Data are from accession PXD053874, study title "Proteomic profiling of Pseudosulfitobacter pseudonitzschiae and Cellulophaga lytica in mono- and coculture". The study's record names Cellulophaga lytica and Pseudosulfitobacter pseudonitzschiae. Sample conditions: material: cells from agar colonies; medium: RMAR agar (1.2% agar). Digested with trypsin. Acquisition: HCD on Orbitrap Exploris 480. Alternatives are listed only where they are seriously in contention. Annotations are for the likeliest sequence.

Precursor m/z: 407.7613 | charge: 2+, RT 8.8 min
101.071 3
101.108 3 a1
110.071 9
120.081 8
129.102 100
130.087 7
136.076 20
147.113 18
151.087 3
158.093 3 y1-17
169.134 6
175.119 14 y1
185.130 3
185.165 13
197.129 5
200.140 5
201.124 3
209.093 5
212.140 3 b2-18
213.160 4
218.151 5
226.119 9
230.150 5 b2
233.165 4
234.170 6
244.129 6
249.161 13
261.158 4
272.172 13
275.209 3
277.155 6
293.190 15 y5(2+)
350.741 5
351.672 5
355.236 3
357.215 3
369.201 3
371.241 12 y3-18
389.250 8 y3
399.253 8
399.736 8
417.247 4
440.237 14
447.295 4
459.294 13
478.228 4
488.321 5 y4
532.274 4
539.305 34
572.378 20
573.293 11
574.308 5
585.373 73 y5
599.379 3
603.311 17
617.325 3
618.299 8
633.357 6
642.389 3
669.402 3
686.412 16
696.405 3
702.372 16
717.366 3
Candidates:
- KTPVLTR, probability 99%
Precursor error: +1.0 ppm
Matched intensity: 22%
Neutral mass: 813.508 Da
Residues whose order the peaks leave open: K1-T2, L5-T6